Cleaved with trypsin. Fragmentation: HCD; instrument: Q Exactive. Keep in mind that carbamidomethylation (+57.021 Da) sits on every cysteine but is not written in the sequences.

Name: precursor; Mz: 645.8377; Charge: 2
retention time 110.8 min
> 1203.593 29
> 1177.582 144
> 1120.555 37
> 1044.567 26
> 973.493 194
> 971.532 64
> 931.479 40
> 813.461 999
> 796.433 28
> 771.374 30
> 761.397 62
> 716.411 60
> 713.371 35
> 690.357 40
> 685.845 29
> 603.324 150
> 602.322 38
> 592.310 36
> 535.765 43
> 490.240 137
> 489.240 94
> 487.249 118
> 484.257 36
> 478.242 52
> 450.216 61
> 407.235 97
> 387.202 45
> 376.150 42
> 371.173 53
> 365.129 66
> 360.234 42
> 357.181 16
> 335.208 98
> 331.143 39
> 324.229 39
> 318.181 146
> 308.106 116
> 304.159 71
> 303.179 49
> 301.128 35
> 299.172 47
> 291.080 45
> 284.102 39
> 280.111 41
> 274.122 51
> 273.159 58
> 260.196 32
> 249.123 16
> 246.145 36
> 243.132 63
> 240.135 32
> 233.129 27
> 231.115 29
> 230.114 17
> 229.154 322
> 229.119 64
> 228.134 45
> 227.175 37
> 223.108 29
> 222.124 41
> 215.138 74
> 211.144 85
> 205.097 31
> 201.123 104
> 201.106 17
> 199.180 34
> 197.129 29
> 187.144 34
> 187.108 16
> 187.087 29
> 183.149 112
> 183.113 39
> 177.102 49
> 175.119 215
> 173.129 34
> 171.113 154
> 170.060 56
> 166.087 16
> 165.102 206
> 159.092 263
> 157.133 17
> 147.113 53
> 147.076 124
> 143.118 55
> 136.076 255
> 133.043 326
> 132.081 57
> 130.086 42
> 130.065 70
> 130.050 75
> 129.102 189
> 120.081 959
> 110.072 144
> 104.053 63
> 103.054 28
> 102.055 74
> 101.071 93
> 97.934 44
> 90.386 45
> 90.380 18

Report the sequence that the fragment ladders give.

The precursor at m/z 645.8377, charge 2+, has a neutral mass of 1289.661 Da.

Reading the y ions from the C-terminus, with water plus a proton (19.018) as the start:
y1 175.119: +156.101 = R
y2 304.159: +129.040 = E
y3 490.240: +186.081 = W
y4 603.324: +113.084 = L/I
y5 716.411: +113.087 = L/I
y6 813.461: +97.050 = P
y7 973.493: +160.032 = C(+57.02)
y8 1120.555: +147.062 = F
y9 1177.582: +57.027 = G
How far from the last y ion to MH+? 113.09 = L/I

b ions in order from the N-terminus, measured from a proton (1.007):
b2 171.113: +170.106 = a gap (could be A + V, or G + L/I, in either order)
b3 318.181: +147.068 = F

The match is IGFCPILWER (calculated mass 1289.659 Da). These steps cannot tell L from I.

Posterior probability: 99%
Peak annotations: 102.055 E immonium; 120.081 F immonium; 133.043 C(cam) immonium; 143.118 a2; 159.092 W immonium; 171.113 b2; 175.119 y1; 177.102 internal GF-CO; 183.149 internal PI-CO; 199.180 internal IL-CO; 205.097 internal GF; 211.144 internal PI; 227.175 internal IL; 280.111 internal FC-CO; 304.159 y2; 308.106 internal FC; 318.181 b3; 324.229 internal PIL; 365.129 internal GFC; 371.173 internal CPI; 407.235 y6²⁺; 478.242 y7-H2O²⁺; 484.257 internal CPIL; 487.249 y7²⁺; 490.240 y3; 603.324 y4; 716.411 y5; 796.433 y6-NH3; 813.461 y6; 973.493 y7; 1120.555 y8; 1177.582 y9